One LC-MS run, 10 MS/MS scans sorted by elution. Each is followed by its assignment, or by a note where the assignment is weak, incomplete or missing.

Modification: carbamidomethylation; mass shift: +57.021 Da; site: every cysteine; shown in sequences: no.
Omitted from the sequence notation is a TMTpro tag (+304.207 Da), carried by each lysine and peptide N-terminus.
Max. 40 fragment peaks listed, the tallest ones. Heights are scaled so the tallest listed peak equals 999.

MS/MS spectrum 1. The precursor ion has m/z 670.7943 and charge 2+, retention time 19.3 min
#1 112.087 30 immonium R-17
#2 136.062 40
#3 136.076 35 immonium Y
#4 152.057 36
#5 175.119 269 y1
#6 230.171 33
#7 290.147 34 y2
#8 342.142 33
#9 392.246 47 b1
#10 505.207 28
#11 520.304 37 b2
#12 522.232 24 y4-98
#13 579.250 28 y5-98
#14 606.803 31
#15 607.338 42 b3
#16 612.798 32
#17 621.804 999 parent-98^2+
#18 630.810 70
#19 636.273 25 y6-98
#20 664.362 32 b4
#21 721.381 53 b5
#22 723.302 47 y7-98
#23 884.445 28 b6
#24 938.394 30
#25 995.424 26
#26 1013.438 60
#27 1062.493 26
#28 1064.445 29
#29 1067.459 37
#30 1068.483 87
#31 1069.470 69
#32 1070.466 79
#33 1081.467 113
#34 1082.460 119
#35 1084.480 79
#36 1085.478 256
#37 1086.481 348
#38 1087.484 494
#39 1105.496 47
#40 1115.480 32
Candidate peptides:
#1 SQSGGYS(+79.97)DR (firm, 99%)
Monoisotopic mass: 1339.5730 Da
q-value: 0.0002

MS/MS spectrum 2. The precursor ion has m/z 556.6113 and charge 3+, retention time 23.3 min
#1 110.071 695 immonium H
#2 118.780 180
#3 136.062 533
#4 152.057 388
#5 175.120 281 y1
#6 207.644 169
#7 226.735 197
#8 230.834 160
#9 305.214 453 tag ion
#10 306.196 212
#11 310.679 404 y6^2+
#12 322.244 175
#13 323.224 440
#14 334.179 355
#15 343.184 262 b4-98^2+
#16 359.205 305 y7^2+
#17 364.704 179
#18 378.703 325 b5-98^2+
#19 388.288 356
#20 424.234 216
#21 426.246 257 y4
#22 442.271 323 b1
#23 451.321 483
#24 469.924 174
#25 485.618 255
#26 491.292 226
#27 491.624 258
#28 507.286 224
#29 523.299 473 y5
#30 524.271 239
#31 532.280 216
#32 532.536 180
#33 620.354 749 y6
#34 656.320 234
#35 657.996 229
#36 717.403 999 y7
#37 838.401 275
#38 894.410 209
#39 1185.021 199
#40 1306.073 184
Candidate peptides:
#1 HSSS(+79.97)APPPPPPGR (tentative, 55%)
#2 HSS(+79.97)SAPPPPPPGR (speculative, 25%)
#3 HS(+79.97)SSAPPPPPPGR (speculative, 20%)
The doubt is over which residue is modified.

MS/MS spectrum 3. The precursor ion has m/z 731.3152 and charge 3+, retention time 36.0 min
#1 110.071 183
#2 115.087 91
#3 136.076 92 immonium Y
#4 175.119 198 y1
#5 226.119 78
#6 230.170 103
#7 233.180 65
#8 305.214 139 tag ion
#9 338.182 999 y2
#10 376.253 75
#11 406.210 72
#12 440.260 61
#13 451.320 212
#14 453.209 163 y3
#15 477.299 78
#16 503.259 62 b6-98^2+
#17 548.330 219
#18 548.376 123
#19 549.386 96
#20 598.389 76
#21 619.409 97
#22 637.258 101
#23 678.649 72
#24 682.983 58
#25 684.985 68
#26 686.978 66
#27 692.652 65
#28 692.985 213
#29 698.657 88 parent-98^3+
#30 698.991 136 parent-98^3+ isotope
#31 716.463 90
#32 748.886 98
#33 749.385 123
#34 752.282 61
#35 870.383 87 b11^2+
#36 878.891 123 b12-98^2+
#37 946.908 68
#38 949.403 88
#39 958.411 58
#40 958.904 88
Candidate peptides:
#1 S(+79.97)WSSRDDYSRDDYR (tentative, 45%)
#2 SWSS(+79.97)RDDYSRDDYR (speculative, 20%)
#3 SWS(+79.97)SRDDYSRDDYR (speculative, 20%)
The doubt is over which residue is modified.

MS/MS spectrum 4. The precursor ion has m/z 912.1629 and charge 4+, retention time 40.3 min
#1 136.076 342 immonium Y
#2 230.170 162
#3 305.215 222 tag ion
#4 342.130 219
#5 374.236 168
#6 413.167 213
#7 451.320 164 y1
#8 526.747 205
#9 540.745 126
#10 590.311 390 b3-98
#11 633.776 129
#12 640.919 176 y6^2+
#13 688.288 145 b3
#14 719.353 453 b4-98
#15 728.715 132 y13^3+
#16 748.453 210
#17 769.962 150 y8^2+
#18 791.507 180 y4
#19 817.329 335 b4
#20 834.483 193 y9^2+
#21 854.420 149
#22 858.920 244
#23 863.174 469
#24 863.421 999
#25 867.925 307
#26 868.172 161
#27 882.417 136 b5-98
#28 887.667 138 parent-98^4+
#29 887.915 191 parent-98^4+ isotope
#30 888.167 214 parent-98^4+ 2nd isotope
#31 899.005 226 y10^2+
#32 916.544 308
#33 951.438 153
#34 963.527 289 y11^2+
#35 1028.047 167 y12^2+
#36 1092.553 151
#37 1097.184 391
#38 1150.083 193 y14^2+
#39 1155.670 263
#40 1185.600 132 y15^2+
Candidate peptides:
#1 S(+79.97)TDEYS(+79.97)EADEEEEEEEGKPSRK (good, 85%)
#2 ST(+79.97)DEYS(+79.97)EADEEEEEEEGKPSRK (speculative, 10%)
The doubt is over which residue is modified.
Monoisotopic mass: 3644.6114 Da
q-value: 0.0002

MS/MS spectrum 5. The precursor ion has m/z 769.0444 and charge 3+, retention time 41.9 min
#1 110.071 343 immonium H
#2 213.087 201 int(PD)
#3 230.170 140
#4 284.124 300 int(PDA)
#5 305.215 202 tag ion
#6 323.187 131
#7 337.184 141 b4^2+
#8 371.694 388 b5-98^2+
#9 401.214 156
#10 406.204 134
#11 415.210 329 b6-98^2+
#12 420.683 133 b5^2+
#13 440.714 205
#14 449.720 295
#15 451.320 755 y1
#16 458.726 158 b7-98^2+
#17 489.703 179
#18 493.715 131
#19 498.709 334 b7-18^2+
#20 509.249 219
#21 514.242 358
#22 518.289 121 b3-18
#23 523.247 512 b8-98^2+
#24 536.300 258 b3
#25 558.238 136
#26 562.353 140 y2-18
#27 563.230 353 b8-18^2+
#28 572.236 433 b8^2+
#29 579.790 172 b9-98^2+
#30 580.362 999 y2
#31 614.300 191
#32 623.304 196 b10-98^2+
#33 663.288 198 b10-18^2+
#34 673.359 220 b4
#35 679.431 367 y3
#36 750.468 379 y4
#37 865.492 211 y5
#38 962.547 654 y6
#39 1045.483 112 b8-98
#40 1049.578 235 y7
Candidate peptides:
#1 SSGHS(+79.97)SSELSPDAVEK (good, 95%)
Monoisotopic mass: 2304.1132 Da

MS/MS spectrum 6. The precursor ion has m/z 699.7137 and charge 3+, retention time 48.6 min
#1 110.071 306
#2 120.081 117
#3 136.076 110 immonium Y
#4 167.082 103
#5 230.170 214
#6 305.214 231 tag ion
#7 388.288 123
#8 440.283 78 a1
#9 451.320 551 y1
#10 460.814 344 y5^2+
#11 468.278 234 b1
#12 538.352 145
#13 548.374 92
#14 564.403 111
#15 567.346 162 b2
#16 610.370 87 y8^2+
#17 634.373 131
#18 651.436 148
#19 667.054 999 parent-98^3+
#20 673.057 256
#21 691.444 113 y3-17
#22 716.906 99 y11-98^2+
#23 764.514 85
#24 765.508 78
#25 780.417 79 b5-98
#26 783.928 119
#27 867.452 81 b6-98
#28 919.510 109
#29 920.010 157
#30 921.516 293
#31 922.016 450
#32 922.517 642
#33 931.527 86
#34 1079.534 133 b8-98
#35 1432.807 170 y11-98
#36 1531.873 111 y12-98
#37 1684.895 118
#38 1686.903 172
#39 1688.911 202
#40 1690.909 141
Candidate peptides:
#1 YVSGS(+79.97)SPDLVTRK (fair, 70%)
#2 YVS(+79.97)GSSPDLVTRK (speculative, 25%)
The doubt is over which residue is modified.

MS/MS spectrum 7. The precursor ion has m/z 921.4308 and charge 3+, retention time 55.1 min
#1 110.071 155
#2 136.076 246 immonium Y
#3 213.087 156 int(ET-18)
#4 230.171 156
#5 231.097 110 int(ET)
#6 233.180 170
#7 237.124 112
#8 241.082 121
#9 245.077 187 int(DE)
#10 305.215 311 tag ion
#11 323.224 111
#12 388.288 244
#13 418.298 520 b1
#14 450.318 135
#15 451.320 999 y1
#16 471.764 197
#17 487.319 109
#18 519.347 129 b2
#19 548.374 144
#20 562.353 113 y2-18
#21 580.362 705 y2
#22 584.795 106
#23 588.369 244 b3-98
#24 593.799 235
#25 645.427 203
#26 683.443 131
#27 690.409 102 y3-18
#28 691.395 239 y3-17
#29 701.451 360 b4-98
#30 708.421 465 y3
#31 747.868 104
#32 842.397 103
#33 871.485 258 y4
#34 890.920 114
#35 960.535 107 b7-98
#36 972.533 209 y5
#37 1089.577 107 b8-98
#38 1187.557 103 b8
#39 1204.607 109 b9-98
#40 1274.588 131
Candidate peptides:
#1 LTS(+79.97)IGSDEDEETETYQEK (fair, 80%)
#2 LTSIGS(+79.97)DEDEETETYQEK (speculative, 15%)
The doubt is over which residue is modified.

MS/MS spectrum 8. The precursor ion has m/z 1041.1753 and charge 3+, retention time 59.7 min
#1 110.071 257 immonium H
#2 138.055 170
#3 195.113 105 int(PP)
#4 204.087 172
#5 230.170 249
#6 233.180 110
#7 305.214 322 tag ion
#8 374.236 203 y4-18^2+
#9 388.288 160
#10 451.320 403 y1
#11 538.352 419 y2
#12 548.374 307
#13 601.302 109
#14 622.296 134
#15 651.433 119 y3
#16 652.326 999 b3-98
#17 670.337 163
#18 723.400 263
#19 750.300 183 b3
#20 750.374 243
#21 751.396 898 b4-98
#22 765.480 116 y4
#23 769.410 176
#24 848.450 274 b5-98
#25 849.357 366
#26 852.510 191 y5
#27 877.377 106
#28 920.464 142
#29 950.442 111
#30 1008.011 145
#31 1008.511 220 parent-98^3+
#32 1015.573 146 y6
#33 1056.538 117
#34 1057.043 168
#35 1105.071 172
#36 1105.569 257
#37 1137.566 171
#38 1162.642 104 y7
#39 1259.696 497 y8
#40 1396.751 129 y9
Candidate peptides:
#1 S(+79.97)YDVPPPPM(+15.99)EPDHPFYSNISK (good, 90%)
Monoisotopic mass: 3120.4801 Da
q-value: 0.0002

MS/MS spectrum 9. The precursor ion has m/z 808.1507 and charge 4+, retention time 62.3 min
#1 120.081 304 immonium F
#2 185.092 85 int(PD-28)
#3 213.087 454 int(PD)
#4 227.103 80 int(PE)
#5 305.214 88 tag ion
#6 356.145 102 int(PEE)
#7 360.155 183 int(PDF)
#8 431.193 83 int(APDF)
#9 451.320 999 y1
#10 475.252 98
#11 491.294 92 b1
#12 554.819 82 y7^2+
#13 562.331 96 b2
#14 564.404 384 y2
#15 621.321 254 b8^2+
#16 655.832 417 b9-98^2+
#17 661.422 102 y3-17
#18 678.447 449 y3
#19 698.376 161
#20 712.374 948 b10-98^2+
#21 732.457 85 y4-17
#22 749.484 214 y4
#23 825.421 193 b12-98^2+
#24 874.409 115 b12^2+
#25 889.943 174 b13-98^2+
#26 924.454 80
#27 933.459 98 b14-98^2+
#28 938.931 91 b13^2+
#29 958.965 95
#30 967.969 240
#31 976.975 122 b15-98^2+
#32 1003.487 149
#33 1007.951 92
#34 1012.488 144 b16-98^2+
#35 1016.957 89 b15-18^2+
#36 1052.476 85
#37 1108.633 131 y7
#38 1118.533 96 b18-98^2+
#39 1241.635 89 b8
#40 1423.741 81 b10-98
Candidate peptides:
#1 WAHAAREDS(+79.97)LPEESSAPDFANLK (firm, 99%)
Monoisotopic mass: 3228.5738 Da

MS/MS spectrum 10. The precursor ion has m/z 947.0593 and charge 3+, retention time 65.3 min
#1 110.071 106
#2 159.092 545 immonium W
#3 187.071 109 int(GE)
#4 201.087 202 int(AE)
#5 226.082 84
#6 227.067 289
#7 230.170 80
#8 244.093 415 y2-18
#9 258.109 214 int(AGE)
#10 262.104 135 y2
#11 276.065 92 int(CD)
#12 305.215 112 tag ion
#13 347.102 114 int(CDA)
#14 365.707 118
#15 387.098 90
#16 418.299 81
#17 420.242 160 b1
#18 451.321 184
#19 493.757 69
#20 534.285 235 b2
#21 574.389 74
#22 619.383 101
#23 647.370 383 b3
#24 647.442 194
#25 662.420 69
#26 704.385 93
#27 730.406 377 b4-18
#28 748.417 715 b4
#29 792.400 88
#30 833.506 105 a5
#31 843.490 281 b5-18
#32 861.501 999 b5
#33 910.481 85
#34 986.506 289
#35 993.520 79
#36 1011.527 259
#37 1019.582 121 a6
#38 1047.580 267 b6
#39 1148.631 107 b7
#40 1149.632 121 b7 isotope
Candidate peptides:
#1 DNLTLWTS(+79.97)DSAGEECDAAEGAEN (tentative, 45%)
#2 DNLTLWTSDS(+79.97)AGEECDAAEGAEN (tentative, 45%)
The doubt is over which residue is modified.

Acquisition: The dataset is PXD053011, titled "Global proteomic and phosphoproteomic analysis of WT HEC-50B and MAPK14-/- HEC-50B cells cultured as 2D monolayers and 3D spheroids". Origin (species): Homo sapiens. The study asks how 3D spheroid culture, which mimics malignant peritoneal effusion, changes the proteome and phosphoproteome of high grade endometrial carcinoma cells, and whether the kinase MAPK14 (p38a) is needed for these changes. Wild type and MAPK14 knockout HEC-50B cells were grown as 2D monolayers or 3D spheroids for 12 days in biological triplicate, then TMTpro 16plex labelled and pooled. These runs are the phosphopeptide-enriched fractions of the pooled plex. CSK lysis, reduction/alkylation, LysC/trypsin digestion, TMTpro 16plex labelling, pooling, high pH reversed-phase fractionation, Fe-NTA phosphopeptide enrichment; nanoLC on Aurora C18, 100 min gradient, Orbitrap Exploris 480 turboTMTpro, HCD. The sample: strain: HEC-50B; material: cells; time: 12 days culture; extract: phosphopeptides (Fe-NTA enrichment); mixed conditions: wild type and MAPK14 knockout, 2D monolayer and 3D spheroid; fraction: 4. Peptides were generated by digestion with trypsin. These are HCD spectra acquired on Orbitrap Exploris 480.